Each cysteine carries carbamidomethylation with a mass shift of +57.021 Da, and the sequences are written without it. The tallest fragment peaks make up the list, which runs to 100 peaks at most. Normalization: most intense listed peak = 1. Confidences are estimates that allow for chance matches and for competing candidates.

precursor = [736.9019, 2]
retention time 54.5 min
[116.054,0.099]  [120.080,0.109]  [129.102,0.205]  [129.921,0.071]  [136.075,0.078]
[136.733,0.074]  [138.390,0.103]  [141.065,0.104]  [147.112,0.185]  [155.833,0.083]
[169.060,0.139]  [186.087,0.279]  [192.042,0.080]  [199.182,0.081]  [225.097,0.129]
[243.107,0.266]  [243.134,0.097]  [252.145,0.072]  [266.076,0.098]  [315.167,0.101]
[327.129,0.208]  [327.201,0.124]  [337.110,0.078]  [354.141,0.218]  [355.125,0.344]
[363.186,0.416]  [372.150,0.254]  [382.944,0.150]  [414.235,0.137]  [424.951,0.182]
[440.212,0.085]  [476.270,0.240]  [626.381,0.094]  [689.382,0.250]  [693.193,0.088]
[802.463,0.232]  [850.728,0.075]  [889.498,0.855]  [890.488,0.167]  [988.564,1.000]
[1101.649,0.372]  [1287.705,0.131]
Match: ANGEIVSINVISEK (confidence 99%)
Elemental formula: C63H109N17O23
Calculated mass: 1471.7882 Da
Matched intensity: 73%
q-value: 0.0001
From protein: 60S ribosomal protein L20 (ASPBRDRAFT_40340, A0A1L9UTL2)
Location: 60-73
Order not shown by the fragments: A1-N2, N9-V10, S12-E13
Assigned peaks: 129.102 is y1-18, 147.112 is y1, 169.060 is b2-17, 186.087 is b2, 225.097 is b3-18, 243.107 is b3, 243.134 is int. EI, 315.167 is int. SIN, 327.201 is int. INV, 354.141 is b4-18, 355.125 is b4-17, 363.186 is y3, 372.150 is b4, 414.235 is int. VSIN, 476.270 is y4, 689.382 is y6, 802.463 is y7, 889.498 is y8, 988.564 is y9, 1101.649 is y10, 1287.705 is y12

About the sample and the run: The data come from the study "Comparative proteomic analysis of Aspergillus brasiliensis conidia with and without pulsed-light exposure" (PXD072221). Source organism: Aspergillus brasiliensis CBS 101740. The sample: strain: CBS 101740; material: conidia; treatment: pulsed light; dose: 1.24 J/cm2. The enzyme used for digestion was trypsin. The mass spectrometer was Q Exactive HF.